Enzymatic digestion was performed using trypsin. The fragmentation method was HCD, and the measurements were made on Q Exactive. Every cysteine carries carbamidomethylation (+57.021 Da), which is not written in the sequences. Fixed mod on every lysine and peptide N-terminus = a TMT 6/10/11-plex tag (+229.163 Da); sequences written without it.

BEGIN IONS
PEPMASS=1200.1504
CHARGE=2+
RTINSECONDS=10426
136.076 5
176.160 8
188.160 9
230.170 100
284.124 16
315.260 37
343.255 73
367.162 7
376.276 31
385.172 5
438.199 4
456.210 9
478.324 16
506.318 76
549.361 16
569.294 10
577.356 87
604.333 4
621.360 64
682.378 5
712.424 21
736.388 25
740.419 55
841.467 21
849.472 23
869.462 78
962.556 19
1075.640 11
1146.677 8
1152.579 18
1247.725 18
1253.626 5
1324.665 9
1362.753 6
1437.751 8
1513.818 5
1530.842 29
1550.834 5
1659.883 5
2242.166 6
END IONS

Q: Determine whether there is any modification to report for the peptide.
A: No, none.

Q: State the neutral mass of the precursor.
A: Using (m/z − 1.00728) × 2, the mass is 2398.286 Da.

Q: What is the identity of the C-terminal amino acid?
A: K = lysine.

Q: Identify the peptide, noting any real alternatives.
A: {"LYAYEPADTALLLDNMK": "almost certain, 99%"}

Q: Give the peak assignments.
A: 136.076 immonium Y, 230.170 cleaved tag, 284.124 internal-PAD, 315.260 a1, 343.255 b1, 376.276 y1, 385.172 internal-PADT, 456.210 internal-PADTA, 478.324 a2, 506.318 b2, 549.361 a3, 569.294 internal-PADTAL, 577.356 b3, 604.333 y3-NH3, 621.360 y3, 712.424 a4, 736.388 y4, 740.419 b4, 841.467 a5, 849.472 y5, 869.462 b5, 962.556 y6, 1075.640 y7, 1146.677 y8, 1152.579 b8, 1247.725 y9, 1253.626 b9, 1324.665 b10, 1362.753 y10, 1437.751 b11, 1513.818 y12-NH3, 1530.842 y12, 1550.834 b12, 1659.883 y13

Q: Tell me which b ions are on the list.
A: b1, b2, b3, b4, b5, b8, b9, b10, b11 and b12.